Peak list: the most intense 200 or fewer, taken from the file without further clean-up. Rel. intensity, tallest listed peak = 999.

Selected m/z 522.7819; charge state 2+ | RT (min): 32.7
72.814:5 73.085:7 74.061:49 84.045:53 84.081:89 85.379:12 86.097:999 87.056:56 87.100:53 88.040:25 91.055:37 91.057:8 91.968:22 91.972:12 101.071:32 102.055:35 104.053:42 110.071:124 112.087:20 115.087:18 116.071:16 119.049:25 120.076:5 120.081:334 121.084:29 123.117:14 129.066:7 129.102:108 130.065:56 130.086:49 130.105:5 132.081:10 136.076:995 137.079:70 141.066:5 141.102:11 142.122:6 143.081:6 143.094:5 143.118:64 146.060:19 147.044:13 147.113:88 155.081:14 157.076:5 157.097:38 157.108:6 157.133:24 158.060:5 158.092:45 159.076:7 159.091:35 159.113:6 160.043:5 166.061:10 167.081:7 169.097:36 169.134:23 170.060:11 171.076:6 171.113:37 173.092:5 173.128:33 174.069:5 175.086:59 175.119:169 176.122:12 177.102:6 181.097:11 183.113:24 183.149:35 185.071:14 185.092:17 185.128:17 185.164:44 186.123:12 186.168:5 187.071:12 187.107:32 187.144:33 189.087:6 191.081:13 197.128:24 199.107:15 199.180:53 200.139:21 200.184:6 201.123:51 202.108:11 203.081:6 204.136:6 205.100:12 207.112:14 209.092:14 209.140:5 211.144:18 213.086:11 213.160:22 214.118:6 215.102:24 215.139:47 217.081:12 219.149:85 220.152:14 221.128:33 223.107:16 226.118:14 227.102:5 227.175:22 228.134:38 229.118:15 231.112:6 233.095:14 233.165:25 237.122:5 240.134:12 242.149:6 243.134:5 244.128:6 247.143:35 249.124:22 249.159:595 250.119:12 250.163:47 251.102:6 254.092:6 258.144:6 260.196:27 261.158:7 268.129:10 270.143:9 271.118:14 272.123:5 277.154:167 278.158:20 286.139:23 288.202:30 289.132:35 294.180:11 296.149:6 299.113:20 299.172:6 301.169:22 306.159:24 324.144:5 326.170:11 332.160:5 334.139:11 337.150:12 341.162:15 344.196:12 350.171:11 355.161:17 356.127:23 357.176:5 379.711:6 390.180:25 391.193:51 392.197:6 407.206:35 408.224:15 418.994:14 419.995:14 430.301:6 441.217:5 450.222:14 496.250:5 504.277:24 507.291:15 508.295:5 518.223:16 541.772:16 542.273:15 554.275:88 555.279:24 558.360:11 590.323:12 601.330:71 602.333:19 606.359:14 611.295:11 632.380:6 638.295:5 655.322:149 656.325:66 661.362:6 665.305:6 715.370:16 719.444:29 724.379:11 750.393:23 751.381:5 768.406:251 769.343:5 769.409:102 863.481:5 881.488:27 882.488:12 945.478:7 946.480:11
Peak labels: 175.119 is y1, 306.159 is y2, 407.206 is y3, 554.275 is y4, 655.322 is y5, 768.406 is y6, 881.488 is y7, 277.154 is b2, 157.108 is y1-H2O, 158.092 is y1-NH3, 289.132 is y2-NH3, 390.180 is y3-NH3, 638.295 is y5-NH3, 750.393 is y6-H2O, 751.381 is y6-NH3, 863.481 is y7-H2O, 249.159 is a2, 187.144 is LT-CO internal, 197.128 is LT-H2O internal, 199.180 is LL-CO internal, 205.100 is TM-CO internal, 215.139 is LT internal, 221.128 is TF-CO internal, 227.175 is LL internal, 231.112 is TF-H2O internal, 233.095 is TM internal, 249.124 is TF internal, 332.160 is TFT-H2O internal, 350.171 is TFT internal, 74.061 is imm. T, 86.097 is imm. L/I, 104.053 is imm. M, 112.087 is imm. R-NH3, 120.081 is imm. F, 136.076 is imm. Y, 87.100 is imm. L/I iso1, 121.084 is imm. F iso1, 137.079 is imm. Y iso1, 176.122 is y1 iso1, 200.184 is LL-CO internal iso1, 250.163 is a2 iso1, 278.158 is b2 iso1, 555.279 is y4 iso1, 656.325 is y5 iso1, 769.409 is y6 iso1, 882.488 is y7 iso1
Proposed sequence: YLLTFTMR (0.99)
Modified residues: none; Molecular formula: C49H77N11O12S; Backbone bonds with an ion: 7 of 7; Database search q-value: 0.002; Measured neutral mass: 1043.549 Da

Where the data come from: Protease for the digest: trypsin. Acquired on Q Exactive with HCD.